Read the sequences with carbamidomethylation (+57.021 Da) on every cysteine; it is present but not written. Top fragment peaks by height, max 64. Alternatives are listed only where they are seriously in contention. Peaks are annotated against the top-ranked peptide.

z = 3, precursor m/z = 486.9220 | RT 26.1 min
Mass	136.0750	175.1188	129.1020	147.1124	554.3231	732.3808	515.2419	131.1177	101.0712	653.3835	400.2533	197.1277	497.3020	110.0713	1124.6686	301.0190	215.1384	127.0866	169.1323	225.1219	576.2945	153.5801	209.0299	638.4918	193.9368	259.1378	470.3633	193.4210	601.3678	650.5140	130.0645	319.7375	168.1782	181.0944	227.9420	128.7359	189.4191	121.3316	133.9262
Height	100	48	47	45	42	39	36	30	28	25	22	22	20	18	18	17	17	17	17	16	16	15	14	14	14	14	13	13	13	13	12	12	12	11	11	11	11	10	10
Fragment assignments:
* 147.1124 = y1+
* 400.2533 = y4+
* 497.3020 = y5+
* 554.3231 = y6+
* 653.3835 = y7+
* 515.2419 = b5+
* 129.1020 = y1-H2O+
* 101.0712 = immonium Q
* 136.0750 = immonium Y
Best candidate: KADEAYQVGPGPVK (prob. 90%)
Chemical formula: C65H103N17O21
Calculated mass: 1457.7514 Da
Matched intensity: 42%
Protein match: Pyruvate carboxylase, subunit A (pycA, A0A0K2GAB2)
Residues: 69-82
Protein's organism: Nitrospira moscoviensis
Precursor neutral mass: 1457.744 Da
Order not shown by the fragments: K1-A5, Y6-Q7, G11-V13

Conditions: This sample is of Nitrospira moscoviensis origin. Sample details: run type: fraction series; strain: M-1; genome: NZ_CP011801.1; material: cells; medium: NOB mineral salts medium with nitrite; setting: membrane bioreactor, steady state; extract: soluble protein fraction, high pH reversed-phase fractionated; fraction: high pH fraction 8. Proteolysis: trypsin. Instrument: Q Exactive.